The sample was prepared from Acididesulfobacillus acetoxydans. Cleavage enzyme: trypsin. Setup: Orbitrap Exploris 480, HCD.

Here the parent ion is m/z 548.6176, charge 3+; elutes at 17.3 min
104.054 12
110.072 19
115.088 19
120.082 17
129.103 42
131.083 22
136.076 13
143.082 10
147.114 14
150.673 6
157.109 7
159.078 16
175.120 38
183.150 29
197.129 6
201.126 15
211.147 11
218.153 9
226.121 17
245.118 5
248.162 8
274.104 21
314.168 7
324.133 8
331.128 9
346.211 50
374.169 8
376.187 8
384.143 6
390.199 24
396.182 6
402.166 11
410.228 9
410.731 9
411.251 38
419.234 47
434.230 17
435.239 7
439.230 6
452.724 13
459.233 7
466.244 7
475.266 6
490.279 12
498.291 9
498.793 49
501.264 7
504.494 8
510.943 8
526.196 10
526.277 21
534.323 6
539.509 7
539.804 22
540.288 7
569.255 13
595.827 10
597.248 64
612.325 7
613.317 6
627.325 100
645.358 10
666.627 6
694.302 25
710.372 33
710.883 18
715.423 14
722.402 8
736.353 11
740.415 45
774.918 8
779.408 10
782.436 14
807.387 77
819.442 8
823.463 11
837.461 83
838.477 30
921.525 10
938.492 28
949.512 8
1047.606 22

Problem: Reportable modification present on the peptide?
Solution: Nope.

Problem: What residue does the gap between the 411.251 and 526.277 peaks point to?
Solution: Gap: 115.026 | Match: aspartate (D) | Residue mass: 115.027

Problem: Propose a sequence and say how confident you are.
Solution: {"AAMDHAPLPLTDHVR": "99%"}

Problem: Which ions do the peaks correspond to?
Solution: 175.12 y1 | 411.25 y3 | 526.28 y4 | 627.33 y5 | 314.17 y5(2+) | 740.42 y6 | 837.46 y7 | 419.23 y7(2+) | 1047.61 y9 | 501.26 y13(3+) | 143.08 b2 | 597.25 b6 | 694.30 b7 | 807.39 b8 | 452.72 b9(2+) | 157.11 y1-H2O | 722.40 y6-H2O | 410.23 y7-H2O(2+) | 115.09 a2 | 569.26 a6 | 183.15 int PL-CO | 211.15 int PL | 324.13 int DHA | 104.05 immonium M | 110.07 immonium H | 410.73 y7-H2O(2+) iso1
Probable co-eluting peptide: SADIYLGETK, 2+, precursor 548.78. Ions: 147.11 y1 | 159.08 b2 | 248.16 y2 | 274.10 b3 | 434.23 y4 | 710.37 y6 | 823.46 y7 | 938.49 y8